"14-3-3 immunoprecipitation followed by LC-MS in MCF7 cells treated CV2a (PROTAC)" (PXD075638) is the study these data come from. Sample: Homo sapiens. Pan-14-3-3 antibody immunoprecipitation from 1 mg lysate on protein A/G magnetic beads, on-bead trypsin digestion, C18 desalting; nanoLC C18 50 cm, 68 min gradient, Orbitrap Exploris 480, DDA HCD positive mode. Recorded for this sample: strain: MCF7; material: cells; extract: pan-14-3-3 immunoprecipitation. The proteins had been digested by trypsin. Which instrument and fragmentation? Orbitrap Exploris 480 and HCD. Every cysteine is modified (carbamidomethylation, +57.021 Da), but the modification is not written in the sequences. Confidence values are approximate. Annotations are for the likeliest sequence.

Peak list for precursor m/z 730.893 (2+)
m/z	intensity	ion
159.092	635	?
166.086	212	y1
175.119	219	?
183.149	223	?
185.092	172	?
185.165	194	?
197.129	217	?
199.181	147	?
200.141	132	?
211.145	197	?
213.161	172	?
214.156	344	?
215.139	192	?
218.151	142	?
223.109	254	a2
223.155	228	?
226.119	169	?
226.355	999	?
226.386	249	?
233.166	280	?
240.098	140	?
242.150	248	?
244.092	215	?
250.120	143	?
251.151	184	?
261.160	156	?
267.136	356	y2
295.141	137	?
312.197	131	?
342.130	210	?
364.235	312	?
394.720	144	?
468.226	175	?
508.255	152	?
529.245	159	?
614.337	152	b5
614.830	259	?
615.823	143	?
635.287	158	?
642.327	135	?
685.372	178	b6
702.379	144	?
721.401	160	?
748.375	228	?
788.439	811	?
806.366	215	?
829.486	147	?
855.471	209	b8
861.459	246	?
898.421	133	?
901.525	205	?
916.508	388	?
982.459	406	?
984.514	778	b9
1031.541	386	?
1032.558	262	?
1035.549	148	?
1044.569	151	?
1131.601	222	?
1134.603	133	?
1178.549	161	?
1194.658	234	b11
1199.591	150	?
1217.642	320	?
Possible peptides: {"SYLIHAGLEPLTF": 0.98}
PTMs: none | Elemental formula: C70H105N15O19 | Monoisotopic mass: 1459.7711 Da | Explained intensity: 15% | Bond coverage: 6 of 12 | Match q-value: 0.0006 | Stretches of unproven order: S1-H5, G7-L8, P10-L11